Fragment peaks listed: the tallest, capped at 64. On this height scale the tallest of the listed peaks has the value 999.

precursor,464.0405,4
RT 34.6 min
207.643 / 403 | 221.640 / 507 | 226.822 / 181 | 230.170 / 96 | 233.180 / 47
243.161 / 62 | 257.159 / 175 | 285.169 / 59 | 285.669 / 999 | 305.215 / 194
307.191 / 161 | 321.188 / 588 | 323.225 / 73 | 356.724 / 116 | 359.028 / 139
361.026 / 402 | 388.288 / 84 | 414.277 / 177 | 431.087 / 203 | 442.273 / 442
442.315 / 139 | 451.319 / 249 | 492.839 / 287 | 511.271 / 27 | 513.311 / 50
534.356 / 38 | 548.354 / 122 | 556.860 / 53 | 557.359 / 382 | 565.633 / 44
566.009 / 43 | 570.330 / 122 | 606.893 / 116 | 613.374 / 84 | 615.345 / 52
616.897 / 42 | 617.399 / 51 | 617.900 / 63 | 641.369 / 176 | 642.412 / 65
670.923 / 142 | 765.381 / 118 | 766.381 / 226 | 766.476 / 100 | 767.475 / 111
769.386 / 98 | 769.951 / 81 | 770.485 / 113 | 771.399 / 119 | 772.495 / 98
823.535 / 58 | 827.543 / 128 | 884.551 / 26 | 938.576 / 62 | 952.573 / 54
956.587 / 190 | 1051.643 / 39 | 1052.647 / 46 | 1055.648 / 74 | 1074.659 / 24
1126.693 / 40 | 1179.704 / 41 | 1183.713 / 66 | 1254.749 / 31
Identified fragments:
451.319,y1 +K[+304.2071]
442.315,y2^2+ +K[+304.2071]
492.839,y3^2+ +T
557.359,y4^2+ +E
606.893,y5^2+ +V
642.412,y6^2+ +A
670.923,y7^2+ +G
442.273,b1 +[+304.2071]-H
221.640,b1^2+
513.311,b2 +A
257.159,b2^2+
570.330,b3 +G
285.669,b3^2+
641.369,b4 +A
321.188,b4^2+
548.354,y4-18^2+
414.277,a1
613.374,a4
534.356,internal TK[+304.2071]
305.215,intact tag
Proposed peptide: [+304.2071]-HAGAVETK[+304.2071]K[+304.2071], probability 99%
Elemental formula: C64[13C]21H144N16[15N]6O22
Calculated monoisotopic mass: 1852.1352 Da
Mass error: -1.3 ppm
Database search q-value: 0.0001
Species: Bdellovibrio bacteriovorus
Residues whose order the peaks leave open: none

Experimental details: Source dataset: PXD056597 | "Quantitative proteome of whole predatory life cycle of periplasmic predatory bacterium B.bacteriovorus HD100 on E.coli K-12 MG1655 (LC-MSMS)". Taxonomy: Bdellovibrio bacteriovorus HD100. Recorded for this sample: strain: HD100 and K-12 MG1655; material: cell pellet; genotype: wild type; medium: Ca/HEPES buffer. Digestion enzyme: trypsin. Measurements were performed with Orbitrap Fusion Lumos as the instrument.